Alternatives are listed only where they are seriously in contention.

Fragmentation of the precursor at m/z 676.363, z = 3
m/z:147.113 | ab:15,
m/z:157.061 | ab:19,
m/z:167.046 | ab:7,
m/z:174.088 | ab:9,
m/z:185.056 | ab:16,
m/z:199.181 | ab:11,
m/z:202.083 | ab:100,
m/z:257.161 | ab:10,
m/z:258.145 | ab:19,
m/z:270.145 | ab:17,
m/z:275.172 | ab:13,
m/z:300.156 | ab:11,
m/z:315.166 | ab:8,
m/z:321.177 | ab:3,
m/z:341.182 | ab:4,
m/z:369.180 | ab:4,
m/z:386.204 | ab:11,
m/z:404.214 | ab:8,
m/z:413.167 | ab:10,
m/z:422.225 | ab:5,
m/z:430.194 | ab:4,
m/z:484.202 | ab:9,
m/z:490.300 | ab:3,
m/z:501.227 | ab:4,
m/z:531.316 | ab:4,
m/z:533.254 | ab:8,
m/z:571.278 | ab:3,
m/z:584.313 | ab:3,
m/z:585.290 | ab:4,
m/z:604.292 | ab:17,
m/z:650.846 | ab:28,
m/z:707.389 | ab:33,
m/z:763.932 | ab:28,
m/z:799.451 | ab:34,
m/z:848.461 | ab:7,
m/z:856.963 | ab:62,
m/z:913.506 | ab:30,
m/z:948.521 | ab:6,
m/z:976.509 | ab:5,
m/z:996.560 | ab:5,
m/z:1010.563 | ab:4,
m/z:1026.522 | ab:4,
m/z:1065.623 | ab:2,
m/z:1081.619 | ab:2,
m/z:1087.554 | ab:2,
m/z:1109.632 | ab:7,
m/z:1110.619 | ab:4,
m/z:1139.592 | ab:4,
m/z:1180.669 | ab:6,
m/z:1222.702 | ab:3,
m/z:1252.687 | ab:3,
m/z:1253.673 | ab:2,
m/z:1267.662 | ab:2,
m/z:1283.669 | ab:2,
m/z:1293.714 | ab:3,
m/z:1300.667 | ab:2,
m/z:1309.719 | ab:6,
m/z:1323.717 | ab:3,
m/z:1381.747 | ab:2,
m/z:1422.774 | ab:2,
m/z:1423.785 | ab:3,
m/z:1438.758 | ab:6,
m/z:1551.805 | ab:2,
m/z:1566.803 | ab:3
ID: SNIDALLGRLEQIAEEQK
Reliability: very strong
Modified residues: none
Calculated mass: 2026.0695 Da
Intensity explained: 73%
Bonds covered: 12 of 17
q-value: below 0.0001
Protein match: RNA-binding protein Raly (Raly, Q64012)
Organism: Mus musculus
Precursor neutral mass: 2026.067 Da
Assignments:
m/z:147.113 | ab:15 | ion:y1,
m/z:157.061 | ab:19 | ion:none,
m/z:167.046 | ab:7 | ion:none,
m/z:174.088 | ab:9 | ion:a2,
m/z:185.056 | ab:16 | ion:b2-NH3,
m/z:199.181 | ab:11 | ion:none,
m/z:202.083 | ab:100 | ion:b2,
m/z:257.161 | ab:10 | ion:y2-H2O,
m/z:258.145 | ab:19 | ion:y2-NH3,
m/z:270.145 | ab:17 | ion:none,
m/z:275.172 | ab:13 | ion:y2,
m/z:300.156 | ab:11 | ion:internal IDA,
m/z:315.166 | ab:8 | ion:b3,
m/z:321.177 | ab:3 | ion:none,
m/z:341.182 | ab:4 | ion:none,
m/z:369.180 | ab:4 | ion:none,
m/z:386.204 | ab:11 | ion:y3-H2O,
m/z:404.214 | ab:8 | ion:y3,
m/z:413.167 | ab:10 | ion:b4-NH3,
m/z:422.225 | ab:5 | ion:none,
m/z:430.194 | ab:4 | ion:b4,
m/z:484.202 | ab:9 | ion:b5-NH3,
m/z:490.300 | ab:3 | ion:none,
m/z:501.227 | ab:4 | ion:b5,
m/z:531.316 | ab:4 | ion:none,
m/z:533.254 | ab:8 | ion:y4,
m/z:571.278 | ab:3 | ion:none,
m/z:584.313 | ab:3 | ion:none,
m/z:585.290 | ab:4 | ion:none,
m/z:604.292 | ab:17 | ion:y5,
m/z:650.846 | ab:28 | ion:y11++,
m/z:707.389 | ab:33 | ion:y12++,
m/z:763.932 | ab:28 | ion:y13++,
m/z:799.451 | ab:34 | ion:y14++,
m/z:848.461 | ab:7 | ion:none,
m/z:856.963 | ab:62 | ion:y15++,
m/z:913.506 | ab:30 | ion:y16++,
m/z:948.521 | ab:6 | ion:none,
m/z:976.509 | ab:5 | ion:none,
m/z:996.560 | ab:5 | ion:none,
m/z:1010.563 | ab:4 | ion:none,
m/z:1026.522 | ab:4 | ion:none,
m/z:1065.623 | ab:2 | ion:none,
m/z:1081.619 | ab:2 | ion:none,
m/z:1087.554 | ab:2 | ion:y9,
m/z:1109.632 | ab:7 | ion:none,
m/z:1110.619 | ab:4 | ion:none,
m/z:1139.592 | ab:4 | ion:none,
m/z:1180.669 | ab:6 | ion:none,
m/z:1222.702 | ab:3 | ion:none,
m/z:1252.687 | ab:3 | ion:none,
m/z:1253.673 | ab:2 | ion:none,
m/z:1267.662 | ab:2 | ion:none,
m/z:1283.669 | ab:2 | ion:y11-NH3,
m/z:1293.714 | ab:3 | ion:none,
m/z:1300.667 | ab:2 | ion:none,
m/z:1309.719 | ab:6 | ion:none,
m/z:1323.717 | ab:3 | ion:none,
m/z:1381.747 | ab:2 | ion:none,
m/z:1422.774 | ab:2 | ion:none,
m/z:1423.785 | ab:3 | ion:b13,
m/z:1438.758 | ab:6 | ion:none,
m/z:1551.805 | ab:2 | ion:none,
m/z:1566.803 | ab:3 | ion:none

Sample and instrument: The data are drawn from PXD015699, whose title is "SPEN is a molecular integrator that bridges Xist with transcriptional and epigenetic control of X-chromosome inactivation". Species sampled: Mus musculus. The sample: material: nuclear extract; extract: GFP-trap immunoprecipitate. The peptides result from digestion with trypsin. Acquired on Q Exactive HF-X with HCD.